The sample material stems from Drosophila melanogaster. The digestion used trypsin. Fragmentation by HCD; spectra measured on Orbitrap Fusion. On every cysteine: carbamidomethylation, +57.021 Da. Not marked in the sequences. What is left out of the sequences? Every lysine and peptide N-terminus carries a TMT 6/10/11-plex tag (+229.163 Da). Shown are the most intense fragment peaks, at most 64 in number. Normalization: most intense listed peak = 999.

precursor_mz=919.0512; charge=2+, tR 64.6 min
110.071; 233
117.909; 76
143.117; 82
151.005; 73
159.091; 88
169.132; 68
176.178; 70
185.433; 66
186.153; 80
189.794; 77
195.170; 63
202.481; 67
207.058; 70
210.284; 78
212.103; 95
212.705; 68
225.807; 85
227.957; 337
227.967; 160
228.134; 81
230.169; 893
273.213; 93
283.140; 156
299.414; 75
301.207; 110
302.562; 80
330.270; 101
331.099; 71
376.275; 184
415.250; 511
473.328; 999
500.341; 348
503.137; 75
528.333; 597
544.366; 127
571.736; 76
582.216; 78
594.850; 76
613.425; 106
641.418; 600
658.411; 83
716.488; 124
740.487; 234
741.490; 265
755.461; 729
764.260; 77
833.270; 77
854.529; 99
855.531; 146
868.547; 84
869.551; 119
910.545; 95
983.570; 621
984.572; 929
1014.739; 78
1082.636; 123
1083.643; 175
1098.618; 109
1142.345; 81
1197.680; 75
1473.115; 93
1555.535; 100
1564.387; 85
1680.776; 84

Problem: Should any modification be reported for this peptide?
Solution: No reportable modification.

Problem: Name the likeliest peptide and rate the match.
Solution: ANLIVQDVPNAPK (near certain, 99%)

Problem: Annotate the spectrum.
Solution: 212.103 -> PN internal | 228.134 -> NL internal | 230.169 -> tag ion | 273.213 -> a1 | 283.140 -> PNA internal | 301.207 -> b1 | 376.275 -> y1 | 415.250 -> b2 | 473.328 -> y2 | 500.341 -> a3 | 528.333 -> b3 | 544.366 -> y3 | 613.425 -> a4 | 641.418 -> b4 | 658.411 -> y4 | 740.487 -> b5 | 755.461 -> y5 | 854.529 -> y6 | 868.547 -> b6 | 910.545 -> prec-NH3(2+) | 983.570 -> b7 | 1082.636 -> b8

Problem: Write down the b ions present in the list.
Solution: b1, b2, b3, b4, b5, b6, b7 and b8.

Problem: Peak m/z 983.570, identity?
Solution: The annotation at m/z 983.570 is b7, which stands for the first 7 residues (ANLIVQD), charge 1+.

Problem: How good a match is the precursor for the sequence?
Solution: Referenced to the computed m/z of 919.0510, the error is +0.2 ppm.